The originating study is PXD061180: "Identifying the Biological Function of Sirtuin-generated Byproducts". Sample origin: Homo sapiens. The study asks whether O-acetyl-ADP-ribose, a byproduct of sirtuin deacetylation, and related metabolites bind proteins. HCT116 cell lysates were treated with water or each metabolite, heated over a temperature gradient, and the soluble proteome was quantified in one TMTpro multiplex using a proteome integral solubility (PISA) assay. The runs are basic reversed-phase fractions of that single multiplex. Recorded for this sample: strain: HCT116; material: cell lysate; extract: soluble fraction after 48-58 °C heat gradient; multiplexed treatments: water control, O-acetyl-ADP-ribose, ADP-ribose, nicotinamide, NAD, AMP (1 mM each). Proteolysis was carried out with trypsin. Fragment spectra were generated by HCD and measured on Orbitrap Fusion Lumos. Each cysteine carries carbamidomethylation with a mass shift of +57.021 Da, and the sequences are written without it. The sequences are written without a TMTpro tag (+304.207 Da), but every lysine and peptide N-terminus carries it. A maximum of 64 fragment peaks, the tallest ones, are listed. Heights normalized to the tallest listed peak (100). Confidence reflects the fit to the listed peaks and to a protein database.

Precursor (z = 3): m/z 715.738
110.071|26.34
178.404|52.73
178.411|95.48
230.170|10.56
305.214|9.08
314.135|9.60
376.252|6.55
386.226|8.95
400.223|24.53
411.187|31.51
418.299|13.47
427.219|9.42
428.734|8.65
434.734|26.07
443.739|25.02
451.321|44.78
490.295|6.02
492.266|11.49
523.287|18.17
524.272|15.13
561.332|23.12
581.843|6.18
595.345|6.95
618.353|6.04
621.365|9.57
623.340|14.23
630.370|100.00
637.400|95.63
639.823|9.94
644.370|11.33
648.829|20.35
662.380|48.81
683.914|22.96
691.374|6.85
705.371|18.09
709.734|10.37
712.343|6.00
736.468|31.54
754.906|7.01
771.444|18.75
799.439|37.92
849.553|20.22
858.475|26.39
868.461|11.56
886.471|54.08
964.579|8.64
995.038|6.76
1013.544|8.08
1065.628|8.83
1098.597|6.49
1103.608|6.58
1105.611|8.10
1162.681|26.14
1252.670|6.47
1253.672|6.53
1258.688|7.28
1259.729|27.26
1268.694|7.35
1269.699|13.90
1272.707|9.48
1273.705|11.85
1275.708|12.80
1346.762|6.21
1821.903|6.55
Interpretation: GAGATHSPPTDLVWK
Certainty: high, 98%
Modifications: only the fixed ones; Explained intensity: 70%; Bond coverage: 12 of 14; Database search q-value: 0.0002; Taxon: Homo sapiens; Measured neutral mass: 2144.192 Da; Peptide ends: one end was not made by the enzyme
Marked peaks:
mz,ion
630.370,y8++
637.400,y2
886.471,b7
662.380,b5
451.321,y1
799.439,b6
736.468,y3
411.187,int PPTD
1259.729,y8
858.475,a7
110.071,H immonium
1162.681,y7
434.734,b7-H2O++
443.739,b7++
400.223,b6++
561.332,b4
648.829,b11++
849.553,y4
771.444,a6
705.371,b12++
524.272,int PPTDL
623.340,int PPTDLV
868.461,b7-H2O
492.266,b8++
644.370,b5-H2O
709.734,precursor-H2O+++
639.823,b11-H2O++
314.135,int PTD
621.365,y8-H2O++
427.219,int PTDL
305.214,whole tag
1065.628,y6
964.579,y5
754.906,b13++
1346.762,y9
581.843,y7++
490.295,b3